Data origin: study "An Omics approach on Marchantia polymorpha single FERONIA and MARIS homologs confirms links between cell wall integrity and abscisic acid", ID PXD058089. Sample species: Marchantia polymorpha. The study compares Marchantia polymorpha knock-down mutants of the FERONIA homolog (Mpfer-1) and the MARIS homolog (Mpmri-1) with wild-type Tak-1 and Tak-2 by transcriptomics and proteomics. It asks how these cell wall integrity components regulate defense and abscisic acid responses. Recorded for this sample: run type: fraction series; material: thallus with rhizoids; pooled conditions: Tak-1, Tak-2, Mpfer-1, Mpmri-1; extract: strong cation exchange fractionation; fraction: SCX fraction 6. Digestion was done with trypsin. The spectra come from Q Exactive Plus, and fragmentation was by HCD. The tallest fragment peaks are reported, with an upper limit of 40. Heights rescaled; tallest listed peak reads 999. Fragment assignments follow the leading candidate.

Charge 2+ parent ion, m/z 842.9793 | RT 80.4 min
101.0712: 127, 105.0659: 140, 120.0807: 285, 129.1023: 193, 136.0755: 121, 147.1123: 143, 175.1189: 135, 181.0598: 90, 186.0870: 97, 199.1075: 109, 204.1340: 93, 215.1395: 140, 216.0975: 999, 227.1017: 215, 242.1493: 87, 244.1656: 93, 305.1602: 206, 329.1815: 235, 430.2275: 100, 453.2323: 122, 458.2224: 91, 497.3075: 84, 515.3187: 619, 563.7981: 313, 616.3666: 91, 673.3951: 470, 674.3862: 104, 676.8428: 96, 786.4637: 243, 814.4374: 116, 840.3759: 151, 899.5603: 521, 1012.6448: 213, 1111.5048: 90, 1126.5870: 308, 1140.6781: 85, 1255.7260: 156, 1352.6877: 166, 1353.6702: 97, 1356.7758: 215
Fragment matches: y1 +K = 147.1123, y5 = 515.3187, y6 +T = 616.3666, y7 +G = 673.3951, y8 +I = 786.4637, y9 +I = 899.5603, y10 +I = 1012.6448, y11 +Q = 1140.6781, y12 +D = 1255.7260, y13 +T = 1356.7758, b2 +SQ = 216.0975, b3 +I = 329.1815, b4 +T = 430.2275, y1-H2O = 129.1023, y5-H2O = 497.3075, TP internal = 199.1075, IT internal = 215.1395, QI internal = 242.1493, QITD internal = 458.2224, Imm-Q = 101.0712
Potential peptides:
#1 SQITDQIIIGTPGTLK (confidence 99%)
Modified residues: none
Theoretical neutral mass: 1683.9407 Da
Intensity explained: 62%
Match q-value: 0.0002
Neutral mass: 1683.944 Da